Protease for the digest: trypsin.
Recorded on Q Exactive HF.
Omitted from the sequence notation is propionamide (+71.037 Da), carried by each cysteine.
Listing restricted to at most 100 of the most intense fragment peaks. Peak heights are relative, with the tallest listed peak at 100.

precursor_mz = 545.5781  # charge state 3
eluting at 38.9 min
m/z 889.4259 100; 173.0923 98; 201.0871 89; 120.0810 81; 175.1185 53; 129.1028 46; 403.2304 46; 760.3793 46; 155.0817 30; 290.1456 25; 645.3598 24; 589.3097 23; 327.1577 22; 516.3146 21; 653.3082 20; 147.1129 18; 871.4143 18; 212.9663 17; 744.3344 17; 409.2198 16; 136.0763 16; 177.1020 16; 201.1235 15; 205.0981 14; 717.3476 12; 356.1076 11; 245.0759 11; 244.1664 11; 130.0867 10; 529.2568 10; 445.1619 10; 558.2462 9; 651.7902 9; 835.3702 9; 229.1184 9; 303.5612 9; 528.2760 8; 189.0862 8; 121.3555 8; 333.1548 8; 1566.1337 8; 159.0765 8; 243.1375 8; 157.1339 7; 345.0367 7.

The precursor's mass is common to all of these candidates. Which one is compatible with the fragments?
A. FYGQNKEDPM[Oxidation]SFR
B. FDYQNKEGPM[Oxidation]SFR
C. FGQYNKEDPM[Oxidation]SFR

C, i.e. FGQYNKEDPM[Oxidation]SFR.

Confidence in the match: high, 95%
Identified fragments: 175.1185 is y_1 | 409.2198 is y_3 | 653.3082 is y_5 | 327.1577 is y_5^2+ | 651.7902 is y_10^2+ | 744.3344 is y_12^2+ | 205.0981 is b_2 | 333.1548 is b_3 | 589.3097 is y_5-CH4SO | 177.1020 is a_2 | 120.0810 is immonium F | 136.0763 is immonium Y